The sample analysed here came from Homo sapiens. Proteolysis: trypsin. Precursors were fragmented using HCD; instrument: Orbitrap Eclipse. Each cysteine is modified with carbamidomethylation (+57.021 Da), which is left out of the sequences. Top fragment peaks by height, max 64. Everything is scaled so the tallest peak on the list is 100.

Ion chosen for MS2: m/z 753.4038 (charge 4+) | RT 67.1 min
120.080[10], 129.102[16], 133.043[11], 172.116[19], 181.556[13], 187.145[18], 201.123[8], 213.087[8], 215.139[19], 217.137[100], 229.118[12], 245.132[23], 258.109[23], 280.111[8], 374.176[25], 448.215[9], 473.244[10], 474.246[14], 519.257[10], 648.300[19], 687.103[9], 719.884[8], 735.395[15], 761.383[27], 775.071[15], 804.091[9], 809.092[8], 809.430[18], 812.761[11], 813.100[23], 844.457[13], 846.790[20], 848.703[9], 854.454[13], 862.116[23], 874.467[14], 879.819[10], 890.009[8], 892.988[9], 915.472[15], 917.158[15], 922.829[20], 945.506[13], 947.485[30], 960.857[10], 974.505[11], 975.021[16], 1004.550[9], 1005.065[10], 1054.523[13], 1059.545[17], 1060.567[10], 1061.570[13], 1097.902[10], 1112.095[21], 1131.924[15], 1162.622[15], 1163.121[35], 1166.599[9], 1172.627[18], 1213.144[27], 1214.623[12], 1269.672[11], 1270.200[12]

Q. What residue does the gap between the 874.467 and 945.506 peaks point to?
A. A difference of 71.039 is observed; it matches alanine (A), residue mass 71.037.

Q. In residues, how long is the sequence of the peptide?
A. Peptide length = 26 residues.

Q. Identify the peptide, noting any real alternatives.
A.
- MIEVLTTTDSQKLLHQLNALLEQESR, 99%

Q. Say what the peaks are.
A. 187.15: internal LT-CO, 201.12: internal EV-CO, 215.14: internal LT, 217.14: a2, 229.12: internal EV, 245.13: b2, 258.11: internal EQ, 374.18: b3, 473.24: b4, 519.26: y4, 648.30: y5, 761.38: y6, 809.09: y21+++, 809.43: y21+++ isotope, 846.79: y22+++, 874.47: y7, 879.82: y23+++, 917.16: b24+++, 922.83: y24+++, 945.51: y8, 1059.55: y9, 1060.57: b19-NH3++, 1061.57: y18++, 1112.10: y19++, 1162.62: y20++, 1163.12: y20++ isotope, 1172.63: y10, 1213.14: y21++, 1269.67: y22++

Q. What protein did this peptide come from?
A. Cyclin-G1 (CCNG1, P51959), residues 1 to 26.

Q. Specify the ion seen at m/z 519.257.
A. m/z 519.257 corresponds to y4, i.e. the last 4 residues (QESR), charge 1+.